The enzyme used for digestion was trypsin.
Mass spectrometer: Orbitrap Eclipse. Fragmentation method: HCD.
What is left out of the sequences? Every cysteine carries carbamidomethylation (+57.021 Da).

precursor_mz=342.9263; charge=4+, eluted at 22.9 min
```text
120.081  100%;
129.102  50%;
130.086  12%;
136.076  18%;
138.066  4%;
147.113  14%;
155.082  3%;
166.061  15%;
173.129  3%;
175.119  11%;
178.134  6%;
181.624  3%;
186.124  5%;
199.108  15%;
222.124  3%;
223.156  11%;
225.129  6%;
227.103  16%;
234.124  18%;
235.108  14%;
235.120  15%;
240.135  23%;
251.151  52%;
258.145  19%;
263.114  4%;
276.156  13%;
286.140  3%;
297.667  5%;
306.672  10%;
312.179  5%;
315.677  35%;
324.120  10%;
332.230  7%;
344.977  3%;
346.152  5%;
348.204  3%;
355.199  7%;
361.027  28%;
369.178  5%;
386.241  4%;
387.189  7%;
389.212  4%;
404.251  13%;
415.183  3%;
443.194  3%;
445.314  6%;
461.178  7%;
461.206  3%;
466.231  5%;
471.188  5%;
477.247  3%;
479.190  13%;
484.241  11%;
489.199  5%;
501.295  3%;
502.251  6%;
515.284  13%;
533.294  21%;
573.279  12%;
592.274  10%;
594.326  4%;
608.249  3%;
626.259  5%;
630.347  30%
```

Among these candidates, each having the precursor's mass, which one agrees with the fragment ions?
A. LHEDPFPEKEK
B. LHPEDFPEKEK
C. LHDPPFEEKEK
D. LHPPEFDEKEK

B, that is, LHPEDFPEKEK.

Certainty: almost certain
Marked peaks: F immonium = 120.08; b2 = 251.15; y1-H2O = 129.10; y5(2+) = 315.68; y5 = 630.35; y4 = 533.29; y2-H2O = 258.15; int(PE) = 227.10; int(PE-CO) = 199.11; int(HP) = 235.12; y1 = 147.11; y3 = 404.25; y4-H2O = 515.28; int(HPED) = 479.19; y2 = 276.16; y1-NH3 = 130.09; a2 = 223.16; int(PEKE) = 484.24; y5-H2O(2+) = 306.67; b5 = 592.27; int(EKE) = 387.19; int(PEK) = 355.20; int(PEDF) = 489.20; int(EKE-H2O) = 369.18; y3-H2O = 386.24; y6(2+) = 389.21; b4 = 477.25; b3 = 348.20